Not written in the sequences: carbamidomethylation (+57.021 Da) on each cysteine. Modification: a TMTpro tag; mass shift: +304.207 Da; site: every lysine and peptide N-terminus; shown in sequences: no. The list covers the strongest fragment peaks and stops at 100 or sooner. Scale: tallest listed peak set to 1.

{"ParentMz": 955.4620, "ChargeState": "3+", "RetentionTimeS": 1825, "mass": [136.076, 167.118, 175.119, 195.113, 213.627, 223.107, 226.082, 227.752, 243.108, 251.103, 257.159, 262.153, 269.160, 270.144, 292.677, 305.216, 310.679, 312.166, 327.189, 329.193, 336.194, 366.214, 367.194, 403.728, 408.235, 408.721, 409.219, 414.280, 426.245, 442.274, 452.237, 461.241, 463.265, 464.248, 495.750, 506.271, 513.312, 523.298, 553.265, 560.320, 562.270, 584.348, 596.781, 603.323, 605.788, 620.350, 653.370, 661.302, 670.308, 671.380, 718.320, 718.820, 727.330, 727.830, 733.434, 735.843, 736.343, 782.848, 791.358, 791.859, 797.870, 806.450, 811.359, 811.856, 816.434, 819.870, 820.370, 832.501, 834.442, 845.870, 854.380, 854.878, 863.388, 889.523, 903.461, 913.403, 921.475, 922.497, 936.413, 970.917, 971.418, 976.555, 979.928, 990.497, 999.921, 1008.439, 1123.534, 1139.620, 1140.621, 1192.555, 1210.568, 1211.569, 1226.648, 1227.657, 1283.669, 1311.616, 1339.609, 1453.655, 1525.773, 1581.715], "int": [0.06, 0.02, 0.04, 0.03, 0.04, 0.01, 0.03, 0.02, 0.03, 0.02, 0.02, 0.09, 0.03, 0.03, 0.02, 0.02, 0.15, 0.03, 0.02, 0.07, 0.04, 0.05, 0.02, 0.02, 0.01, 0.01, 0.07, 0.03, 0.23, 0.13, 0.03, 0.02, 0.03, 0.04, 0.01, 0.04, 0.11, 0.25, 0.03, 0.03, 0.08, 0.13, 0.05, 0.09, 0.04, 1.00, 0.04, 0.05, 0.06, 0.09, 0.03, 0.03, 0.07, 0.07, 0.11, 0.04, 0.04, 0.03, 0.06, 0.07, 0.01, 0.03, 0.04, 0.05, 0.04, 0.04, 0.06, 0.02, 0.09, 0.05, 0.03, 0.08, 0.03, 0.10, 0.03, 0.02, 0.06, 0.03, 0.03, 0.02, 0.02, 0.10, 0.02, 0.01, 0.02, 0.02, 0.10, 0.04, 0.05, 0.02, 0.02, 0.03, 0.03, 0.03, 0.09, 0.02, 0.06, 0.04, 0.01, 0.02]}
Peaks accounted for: [(175.119, "y1 +R"), (329.193, "y3 +PG"), (426.245, "y4 +P"), (213.627, "y4²⁺"), (523.298, "y5 +P"), (262.153, "y5²⁺"), (620.350, "y6 +P"), (310.679, "y6²⁺"), (733.434, "y7 +I"), (832.501, "y8 +V"), (889.523, "y9 +G"), (976.555, "y10 +S"), (1139.620, "y11 +Y"), (1226.648, "y12 +S"), (1283.669, "y13 +G"), (1525.773, "y15 +NQ"), (442.274, "b1 +H"), (513.312, "b2 +A"), (257.159, "b2²⁺"), (584.348, "b3 +A"), (292.677, "b3²⁺"), (671.380, "b4 +S"), (336.194, "b4²⁺"), (834.442, "b5 +Y"), (921.475, "b6 +S"), (461.241, "b6²⁺"), (1123.534, "b8 +SD"), (562.270, "b8²⁺"), (1210.568, "b9 +S"), (605.788, "b9²⁺"), (1339.609, "b10 +E"), (670.308, "b10²⁺"), (1453.655, "b11 +N"), (727.330, "b11²⁺"), (1581.715, "b12 +Q"), (791.358, "b12²⁺"), (819.870, "b13²⁺ +G"), (863.388, "b14²⁺ +S"), (312.166, "y3-NH3"), (408.235, "y4-H2O"), (409.219, "y4-NH3"), (506.271, "y5-NH3"), (603.323, "y6-NH3"), (653.370, "b4-H2O"), (327.189, "b4-H2O²⁺"), (816.434, "b5-H2O"), (408.721, "b5-H2O²⁺"), (903.461, "b6-H2O"), (452.237, "b6-H2O²⁺"), (990.497, "b7-H2O"), (495.750, "b7-H2O²⁺"), (553.265, "b8-H2O²⁺"), (1192.555, "b9-H2O"), (596.781, "b9-H2O²⁺"), (661.302, "b10-H2O²⁺"), (718.320, "b11-H2O²⁺"), (718.820, "b11-NH3²⁺"), (782.848, "b12-NH3²⁺"), (811.359, "b13-NH3²⁺"), (854.380, "b14-H2O²⁺"), (854.878, "b14-NH3²⁺"), (979.928, "b16-NH3²⁺"), (1008.439, "b17-NH3²⁺"), (1211.569, "b21-NH3²⁺"), (414.280, "a1"), (806.450, "a5"), (1311.616, "a10"), (167.118, "internal PP-CO"), (195.113, "internal PP"), (223.107, "internal SY-CO"), (243.108, "internal NQ"), (251.103, "internal SY"), (136.076, "immonium Y"), (305.216, "whole tag"), (727.830, "b11²⁺ iso1"), (791.859, "b12²⁺ iso1"), (811.856, "b13-NH3²⁺ iso1"), (820.370, "b13²⁺ iso1"), (1140.621, "y11 iso1"), (1227.657, "y12 iso1")]
Likeliest peptide: HAASYSSDSENQGSYSGVIPPPPGR 99%
Error: -1.9 ppm | Bonds covered: 22 of 24 | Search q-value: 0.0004 | Protein match: RalBP1-associated Eps domain-containing protein 1 (REPS1, Q96D71) | Taxon: Homo sapiens | Order taken from the database: S7-D8, P23-G24

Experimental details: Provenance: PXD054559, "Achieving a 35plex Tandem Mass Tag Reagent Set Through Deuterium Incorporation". The origin of the sample is Homo sapiens. Recorded for this sample: material: cells. The proteins were cleaved with trypsin. These are HCD spectra.